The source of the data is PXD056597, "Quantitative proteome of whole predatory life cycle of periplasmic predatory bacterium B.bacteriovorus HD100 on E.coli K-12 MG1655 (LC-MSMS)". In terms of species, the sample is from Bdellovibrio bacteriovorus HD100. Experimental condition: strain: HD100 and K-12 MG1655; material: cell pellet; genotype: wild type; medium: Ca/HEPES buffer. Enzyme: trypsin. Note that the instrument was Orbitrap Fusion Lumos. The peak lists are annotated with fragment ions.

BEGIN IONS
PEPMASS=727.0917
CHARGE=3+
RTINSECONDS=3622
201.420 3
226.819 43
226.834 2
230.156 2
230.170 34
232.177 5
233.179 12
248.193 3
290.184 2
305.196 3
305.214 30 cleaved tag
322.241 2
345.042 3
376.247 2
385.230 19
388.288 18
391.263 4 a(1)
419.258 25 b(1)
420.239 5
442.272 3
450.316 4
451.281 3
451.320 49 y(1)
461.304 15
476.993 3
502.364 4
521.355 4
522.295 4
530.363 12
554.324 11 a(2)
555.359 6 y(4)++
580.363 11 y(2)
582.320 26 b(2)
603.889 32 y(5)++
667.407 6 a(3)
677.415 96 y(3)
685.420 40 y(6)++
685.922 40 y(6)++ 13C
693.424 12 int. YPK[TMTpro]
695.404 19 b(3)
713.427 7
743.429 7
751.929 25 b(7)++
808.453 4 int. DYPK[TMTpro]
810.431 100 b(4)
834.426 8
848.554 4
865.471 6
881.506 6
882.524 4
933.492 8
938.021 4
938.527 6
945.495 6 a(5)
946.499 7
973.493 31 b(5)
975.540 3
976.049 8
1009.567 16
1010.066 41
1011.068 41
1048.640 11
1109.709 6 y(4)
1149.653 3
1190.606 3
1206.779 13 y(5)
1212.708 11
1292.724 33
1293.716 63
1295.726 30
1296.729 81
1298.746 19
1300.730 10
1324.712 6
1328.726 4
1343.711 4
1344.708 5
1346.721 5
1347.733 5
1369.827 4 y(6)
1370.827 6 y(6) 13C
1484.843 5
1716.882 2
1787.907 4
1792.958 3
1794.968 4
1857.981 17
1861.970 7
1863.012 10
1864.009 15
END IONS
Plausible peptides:
  [TMTpro]-NYLDYPK[TMTpro]PEK[TMTpro]: 99%
Chemical formula: C83[13C]21H162N16[15N]6O27; Error: +1.2 ppm; Intensity explained: 44%; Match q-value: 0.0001; Organism: Bdellovibrio bacteriovorus; Stretches of unproven order: none